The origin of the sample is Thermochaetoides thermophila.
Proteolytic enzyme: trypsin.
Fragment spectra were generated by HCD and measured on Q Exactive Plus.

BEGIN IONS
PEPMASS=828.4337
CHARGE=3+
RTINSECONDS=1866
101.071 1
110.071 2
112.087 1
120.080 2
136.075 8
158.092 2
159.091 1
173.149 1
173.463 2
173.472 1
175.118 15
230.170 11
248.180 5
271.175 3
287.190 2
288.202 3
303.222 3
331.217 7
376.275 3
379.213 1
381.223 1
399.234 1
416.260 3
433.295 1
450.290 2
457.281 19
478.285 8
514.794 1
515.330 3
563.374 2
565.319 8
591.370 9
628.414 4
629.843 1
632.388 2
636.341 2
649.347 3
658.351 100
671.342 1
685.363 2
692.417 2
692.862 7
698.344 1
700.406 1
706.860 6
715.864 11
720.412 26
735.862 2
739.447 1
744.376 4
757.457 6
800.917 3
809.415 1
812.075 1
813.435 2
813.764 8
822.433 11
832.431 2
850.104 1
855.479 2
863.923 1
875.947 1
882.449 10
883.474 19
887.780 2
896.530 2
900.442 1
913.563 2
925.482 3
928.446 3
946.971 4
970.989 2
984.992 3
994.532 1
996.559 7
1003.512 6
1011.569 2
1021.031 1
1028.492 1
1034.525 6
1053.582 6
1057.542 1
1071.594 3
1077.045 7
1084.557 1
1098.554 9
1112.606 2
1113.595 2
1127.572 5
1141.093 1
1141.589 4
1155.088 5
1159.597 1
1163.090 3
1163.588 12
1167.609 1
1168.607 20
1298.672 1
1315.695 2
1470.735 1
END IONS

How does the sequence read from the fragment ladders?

The precursor's neutral mass is 2482.279 Da, given m/z 828.4337 and charge 3+.

y ladder, read from the C-terminal end, beginning with water plus a proton (19.018):
y1 175.118: +156.100 = R
y2 288.202: +113.084 = L/I
y3 416.260: +128.058 = Q
y4 515.330: +99.070 = V
y5 628.414: +113.084 = L/I
y6 757.457: +129.043 = E
y7 913.563: +156.106 = R
y ion 1315.695: +402.132 = a stretch that the mass alone does not identify
Taking the last y ion from MH+ leaves 1167.59 = a stretch that the mass alone does not identify

b-ion ladder, read starting at the N-terminus, from a single proton (1.007):
b1 331.217: +330.210 = T with the terminal +229.16
b2 478.285: +147.068 = F
b3 591.370: +113.085 = L/I
b4 720.412: +129.042 = E
b5 883.474: +163.062 = Y
b6 996.559: +113.085 = L/I
b7 1053.582: +57.023 = G
b8 1168.607: +115.025 = a mass that would fit D

Together the steps give (tmt)-TFLEYLG<gap 115.025><gap 402.132>RELVQLR, with each open stretch written as its mass. Any L could be I.

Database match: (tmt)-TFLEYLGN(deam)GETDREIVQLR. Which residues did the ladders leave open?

115.025: N(deam), 115.027 by calculation
402.132: GETD, 402.139 by calculation
The whole peptide comes to 2482.291 Da, against 2482.279 measured.

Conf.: 0.99
Marked peaks: 101.07 (immonium Q); 112.09 (immonium R-NH3); 120.08 (immonium F); 136.08 (immonium Y); 158.09 (y1-NH3); 175.12 (y1); 230.17 (cleaved tag); 271.18 (y2-NH3); 288.20 (y2); 303.22 (a1); 331.22 (b1); 399.23 (y3-NH3); 416.26 (y3); 450.29 (a2); 457.28 (y7++); 478.29 (b2); 514.79 (y8++); 515.33 (y4); 563.37 (a3); 565.32 (y9++); 591.37 (b3); 628.41 (y5); 629.84 (y10++); 649.35 (y11-H2O++); 658.35 (y11++); 692.42 (a4); 706.86 (y12-H2O++); 715.86 (y12++); 720.41 (b4); 735.86 (y13-NH3++); 739.45 (y6-H2O); 744.38 (y13++); 757.46 (y6); 800.92 (y14++); 822.43 (p-H2O+++); 855.48 (a5); 863.92 (b13++); 882.45 (y15++); 883.47 (b5); 896.53 (y7-NH3); 913.56 (y7); 928.45 (b14++); 946.97 (y16++); 984.99 (b15++); 996.56 (b6); 1003.51 (y17++); 1034.53 (b16++); 1053.58 (b7); 1077.05 (y18++); 1098.55 (b17++); 1112.61 (y9-NH3); 1155.09 (b18++); 1168.61 (b8); 1298.67 (y11-NH3); 1315.70 (y11)